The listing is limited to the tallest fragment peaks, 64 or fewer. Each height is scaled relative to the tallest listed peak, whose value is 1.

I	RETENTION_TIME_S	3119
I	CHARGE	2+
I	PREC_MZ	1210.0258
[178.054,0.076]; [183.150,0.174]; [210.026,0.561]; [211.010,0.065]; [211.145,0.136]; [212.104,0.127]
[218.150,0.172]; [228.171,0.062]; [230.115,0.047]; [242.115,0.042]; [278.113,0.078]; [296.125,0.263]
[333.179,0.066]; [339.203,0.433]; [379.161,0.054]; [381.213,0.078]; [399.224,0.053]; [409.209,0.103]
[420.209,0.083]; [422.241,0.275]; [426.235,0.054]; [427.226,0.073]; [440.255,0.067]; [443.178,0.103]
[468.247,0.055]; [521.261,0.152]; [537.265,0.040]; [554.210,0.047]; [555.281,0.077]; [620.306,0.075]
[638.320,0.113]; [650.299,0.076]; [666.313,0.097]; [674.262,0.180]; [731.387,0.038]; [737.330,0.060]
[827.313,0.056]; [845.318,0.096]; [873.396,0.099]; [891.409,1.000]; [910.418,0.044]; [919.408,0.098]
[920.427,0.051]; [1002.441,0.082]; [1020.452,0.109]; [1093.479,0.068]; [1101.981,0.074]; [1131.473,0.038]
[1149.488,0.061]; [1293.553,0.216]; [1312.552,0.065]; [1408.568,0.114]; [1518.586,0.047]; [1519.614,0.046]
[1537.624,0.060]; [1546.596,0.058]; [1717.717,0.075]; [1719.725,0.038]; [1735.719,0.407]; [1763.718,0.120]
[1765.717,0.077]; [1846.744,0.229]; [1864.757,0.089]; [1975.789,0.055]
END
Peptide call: ESPLQT[Formyl]PTEDGSEEPGSETSDAK
Confidence in the match: 0.85
PTMs: formylation on T6 | Chemical formula: C97H151N25O47 | Calculated monoisotopic mass: 2418.0194 Da | Matched intensity: 66% | Bonds covered: 16 of 22 | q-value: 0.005 | From protein: Microtubule-associated protein tau (MAPT, P10636) | Protein positions: 45-67 | Organism: Homo sapiens
Ions assigned: 218.150 [y2], 333.179 [y3], 420.209 [y4], 521.261 [y5], 650.299 [y6], 737.330 [y7], 891.409 [y9], 1020.452 [y10], 1149.488 [y11], 1293.553 [y13], 1408.568 [y14], 1537.624 [y15], 1735.719 [y17], 1864.757 [y18], 1101.981 [y21++], 427.226 [b4], 555.281 [b5], 873.396 [y9-H2O], 1002.441 [y10-H2O], 1131.473 [y11-H2O], 1519.614 [y15-H2O], 1717.717 [y17-H2O], 1846.744 [y18-H2O], 1975.789 [y19-NH3], 1093.479 [y21-NH3++], 296.125 [b3-H2O], 409.209 [b4-H2O], 537.265 [b5-H2O], 666.313 [b6-H2O], 399.224 [a4], 183.150 [internal-PL-CO], 211.145 [internal-PL], 242.115 [internal-PGS], 339.203 [internal-PLQ], 426.235 [internal-SPLQ], 443.178 [internal-PTED], 468.247 [internal-PLQT[Formyl]]

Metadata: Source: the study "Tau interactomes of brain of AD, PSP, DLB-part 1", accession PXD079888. The sample was prepared from Homo sapiens. Sample conditions: material: postmortem brain; clinical group: dementia with Lewy bodies; treatment: pull-down with T18 anti-misfolded tau antibody. Protease for the digest: trypsin. MS2 spectra: HCD, acquired on Q Exactive.